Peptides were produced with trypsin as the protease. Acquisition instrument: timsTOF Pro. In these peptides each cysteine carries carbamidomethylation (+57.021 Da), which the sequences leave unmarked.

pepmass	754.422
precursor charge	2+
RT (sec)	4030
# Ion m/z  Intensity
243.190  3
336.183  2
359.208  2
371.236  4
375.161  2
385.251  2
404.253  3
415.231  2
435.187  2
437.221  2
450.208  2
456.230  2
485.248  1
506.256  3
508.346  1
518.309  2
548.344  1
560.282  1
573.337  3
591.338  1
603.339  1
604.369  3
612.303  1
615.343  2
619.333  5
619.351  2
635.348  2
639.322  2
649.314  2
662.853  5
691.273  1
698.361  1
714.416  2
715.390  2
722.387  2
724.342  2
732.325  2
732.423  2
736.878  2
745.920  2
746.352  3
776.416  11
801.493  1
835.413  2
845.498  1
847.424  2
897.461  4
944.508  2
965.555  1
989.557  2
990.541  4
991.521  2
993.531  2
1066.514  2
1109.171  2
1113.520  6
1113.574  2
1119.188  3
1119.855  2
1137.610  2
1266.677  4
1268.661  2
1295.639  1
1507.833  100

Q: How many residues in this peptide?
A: Residues: 14.

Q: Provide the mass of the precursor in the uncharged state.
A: That works out to 1506.829 Da: (m/z − 1.00728) × 2.

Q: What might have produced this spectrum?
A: {"KIEFTIGDSLSGIK": "99%"}

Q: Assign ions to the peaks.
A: 371.236 -> b3 | 404.253 -> y4 | 518.309 -> b4 | 604.369 -> y6 | 619.351 -> b5 | 714.416 -> b6-H2O | 715.390 -> b6-NH3 | 732.423 -> b6 | 745.920 -> prec-NH3²⁺ | 776.416 -> y8 | 990.541 -> y10 | 991.521 -> b9 | 1137.610 -> y11 | 1266.677 -> y12